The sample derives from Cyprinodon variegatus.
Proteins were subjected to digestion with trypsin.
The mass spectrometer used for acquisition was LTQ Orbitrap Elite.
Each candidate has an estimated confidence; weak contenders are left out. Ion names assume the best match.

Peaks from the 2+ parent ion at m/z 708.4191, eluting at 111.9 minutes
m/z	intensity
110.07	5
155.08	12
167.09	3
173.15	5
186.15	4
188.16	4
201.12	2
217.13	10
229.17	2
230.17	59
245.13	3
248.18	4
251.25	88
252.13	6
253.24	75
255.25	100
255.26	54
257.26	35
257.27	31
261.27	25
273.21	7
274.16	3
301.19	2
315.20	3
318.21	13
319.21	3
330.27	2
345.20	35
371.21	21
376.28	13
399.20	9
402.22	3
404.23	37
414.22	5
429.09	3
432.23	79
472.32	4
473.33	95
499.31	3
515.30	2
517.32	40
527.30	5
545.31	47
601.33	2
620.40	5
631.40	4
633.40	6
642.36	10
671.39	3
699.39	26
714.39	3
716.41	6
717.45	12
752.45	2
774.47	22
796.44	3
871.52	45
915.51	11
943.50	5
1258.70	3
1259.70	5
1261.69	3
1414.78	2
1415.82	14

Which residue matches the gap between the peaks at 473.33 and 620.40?
They sit 147.07 apart, and that matches phenylalanine (F) (residue mass 147.07).

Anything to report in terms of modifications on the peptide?
Yep: a TMT 6/10/11-plex tag on the N-terminus and a TMT 6/10/11-plex tag on K9.

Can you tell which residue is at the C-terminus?
Lysine, K.

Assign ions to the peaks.
376.28 [y(1)] | 473.33 [y(2)] | 620.40 [y(3)] | 717.45 [y(4)] | 774.47 [y(5)] | 871.52 [y(6)] | 345.20 [b(1)] | 432.23 [b(2)] | 545.31 [b(3)] | 642.36 [b(4)] | 699.39 [b(5)] | 796.44 [b(6)] | 943.50 [b(7)] | 414.22 [b(2)-H2O] | 527.30 [b(3)-H2O] | 404.23 [a(2)] | 517.32 [a(3)] | 671.39 [a(5)] | 915.51 [a(7)] | 1415.82 [parent] | 155.08 [internal PG] | 201.12 [internal SL] | 217.13 [internal PF-CO] | 245.13 [internal PF] | 252.13 [internal PGP] | 399.20 [internal PGPF] | 230.17 [tag ion]

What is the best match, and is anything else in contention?
(tmt)-DSLPGPFPK(tmt) (0.99)

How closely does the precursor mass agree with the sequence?
Taking 708.4186 as the calculated m/z, the error equals +0.7 ppm.

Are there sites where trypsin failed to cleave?
No missed sites.